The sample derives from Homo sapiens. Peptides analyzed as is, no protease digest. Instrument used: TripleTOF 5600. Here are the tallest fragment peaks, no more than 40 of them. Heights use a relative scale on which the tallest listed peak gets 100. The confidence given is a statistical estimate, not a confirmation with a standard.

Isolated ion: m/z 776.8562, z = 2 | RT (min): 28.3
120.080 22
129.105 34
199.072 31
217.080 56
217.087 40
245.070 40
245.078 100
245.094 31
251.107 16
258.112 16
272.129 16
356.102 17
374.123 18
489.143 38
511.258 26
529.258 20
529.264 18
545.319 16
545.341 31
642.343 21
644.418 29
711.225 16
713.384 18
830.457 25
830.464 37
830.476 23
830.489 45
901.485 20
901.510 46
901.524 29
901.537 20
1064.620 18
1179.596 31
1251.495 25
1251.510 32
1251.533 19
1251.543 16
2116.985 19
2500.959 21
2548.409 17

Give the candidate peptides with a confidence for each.
DEEDYAGEVKDLGL (confidence 99%)

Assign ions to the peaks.
  217.080 a2
  245.078 b2
  356.102 b3-H2O
  374.123 b3
  489.143 b4
  545.319 y5
  830.464 y8
  901.510 y9
  1179.596 y11
  1251.495 b11